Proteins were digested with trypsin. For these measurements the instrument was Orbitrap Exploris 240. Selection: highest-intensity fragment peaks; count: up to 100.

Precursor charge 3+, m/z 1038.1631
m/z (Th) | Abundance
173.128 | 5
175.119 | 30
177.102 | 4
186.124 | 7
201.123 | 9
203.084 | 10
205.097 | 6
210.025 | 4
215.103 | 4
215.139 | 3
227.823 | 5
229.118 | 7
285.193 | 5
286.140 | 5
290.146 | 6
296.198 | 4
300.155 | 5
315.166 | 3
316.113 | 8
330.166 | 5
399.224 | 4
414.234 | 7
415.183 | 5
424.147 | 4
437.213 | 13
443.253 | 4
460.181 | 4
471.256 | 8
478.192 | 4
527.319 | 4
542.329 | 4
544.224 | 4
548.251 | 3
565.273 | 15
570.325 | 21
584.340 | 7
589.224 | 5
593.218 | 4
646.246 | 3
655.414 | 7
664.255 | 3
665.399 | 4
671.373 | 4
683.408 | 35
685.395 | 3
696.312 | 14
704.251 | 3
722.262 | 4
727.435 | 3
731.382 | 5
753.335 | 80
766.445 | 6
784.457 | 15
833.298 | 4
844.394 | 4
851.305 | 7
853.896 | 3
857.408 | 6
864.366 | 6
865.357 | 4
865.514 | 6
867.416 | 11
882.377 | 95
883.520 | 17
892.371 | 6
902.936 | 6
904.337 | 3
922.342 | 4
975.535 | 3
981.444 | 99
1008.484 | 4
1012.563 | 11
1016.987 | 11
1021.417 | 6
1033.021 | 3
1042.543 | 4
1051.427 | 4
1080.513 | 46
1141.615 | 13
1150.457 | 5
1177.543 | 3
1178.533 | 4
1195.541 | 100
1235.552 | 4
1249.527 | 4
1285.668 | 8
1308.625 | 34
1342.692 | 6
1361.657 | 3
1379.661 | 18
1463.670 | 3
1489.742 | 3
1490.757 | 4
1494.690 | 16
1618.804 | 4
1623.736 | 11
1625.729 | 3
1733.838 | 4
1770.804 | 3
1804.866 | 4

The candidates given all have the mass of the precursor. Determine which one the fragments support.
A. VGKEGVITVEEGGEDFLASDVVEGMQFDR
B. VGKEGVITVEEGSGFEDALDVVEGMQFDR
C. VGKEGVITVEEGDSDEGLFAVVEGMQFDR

The answer is B, VGKEGVITVEEGSGFEDALDVVEGMQFDR.

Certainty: very strong, 99%
Peak identities:
* 175.119 = y1
* 290.146 = y2
* 437.213 = y3
* 565.273 = y4
* 696.312 = y5
* 753.335 = y6
* 882.377 = y7
* 981.444 = y8
* 1080.513 = y9
* 1195.541 = y10
* 1308.625 = y11
* 1379.661 = y12
* 1494.690 = y13
* 1623.736 = y14
* 1770.804 = y15
* 285.193 = b3
* 414.234 = b4
* 471.256 = b5
* 570.325 = b6
* 683.408 = b7
* 784.457 = b8
* 883.520 = b9
* 1012.563 = b10
* 1141.615 = b11
* 1285.668 = b13
* 1342.692 = b14
* 1489.742 = b15
* 1618.804 = b16
* 1733.838 = b17
* 867.416 = b17²⁺
* 1804.866 = b18
* 902.936 = b18²⁺
* 1016.987 = b20²⁺
* 548.251 = y4-NH3
* 864.366 = y7-H2O
* 865.357 = y7-NH3
* 1177.543 = y10-H2O
* 1361.657 = y12-H2O
* 665.399 = b7-H2O
* 766.445 = b8-H2O
* 865.514 = b9-H2O
* 1008.484 = b20-NH3²⁺
* 542.329 = a6
* 655.414 = a7
* 173.128 = internal TV-CO
* 177.102 = internal GF-CO
* 186.124 = internal GK
* 201.123 = internal TV
* 205.097 = internal GF
* 215.103 = internal DV
* 215.139 = internal IT
* 229.118 = internal VE
* 286.140 = internal EGV
* 300.155 = internal DAL
* 315.166 = internal GKE
* 316.113 = internal EEG
* 330.166 = internal TVE
* 399.224 = internal EGVI
* 415.183 = internal VEEG
* 443.253 = internal ITVE
* 1490.757 = b15 M+1